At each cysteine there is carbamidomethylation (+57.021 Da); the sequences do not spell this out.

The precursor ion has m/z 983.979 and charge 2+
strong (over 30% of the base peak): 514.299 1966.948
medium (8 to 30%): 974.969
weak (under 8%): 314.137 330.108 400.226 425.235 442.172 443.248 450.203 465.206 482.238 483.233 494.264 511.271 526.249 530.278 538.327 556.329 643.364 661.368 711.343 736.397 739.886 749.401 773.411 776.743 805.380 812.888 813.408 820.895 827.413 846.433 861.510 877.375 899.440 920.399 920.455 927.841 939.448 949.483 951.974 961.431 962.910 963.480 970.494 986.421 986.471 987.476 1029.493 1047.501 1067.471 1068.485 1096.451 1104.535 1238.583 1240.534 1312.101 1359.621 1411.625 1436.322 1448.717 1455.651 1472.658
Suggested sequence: LVETLSEQM[Oxidation]GDSFPEIR, 0.99
Explained intensity: 57%; Backbone bonds with an ion: 8 of 16; Protein: Alanine--tRNA ligase (alaS, A5FIP9); Location: 346-362; Species: Flavobacterium johnsoniae; Neutral mass: 1965.943 Da
Interpreted peaks: 400.226 -> y(3)-NH3 | 425.235 -> b(4)-H2O | 443.248 -> b(4) | 514.299 -> y(4) | 538.327 -> b(5)-H2O | 556.329 -> b(5) | 643.364 -> b(6) | 661.368 -> y(5) | 920.455 -> y(8) | 951.974 -> precursor-CH4SO²⁺ | 974.969 -> precursor-H2O²⁺ | 1029.493 -> b(9)-H2O | 1047.501 -> b(9) | 1067.471 -> y(9) | 1104.535 -> b(10) | 1411.625 -> y(12) | 1966.948 -> precursor

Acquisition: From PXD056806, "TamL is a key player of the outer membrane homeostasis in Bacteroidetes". Sample from Flavobacterium johnsoniae. Sample details: medium: CYE medium. Proteins were digested with trypsin. For these measurements the instrument was timsTOF Pro.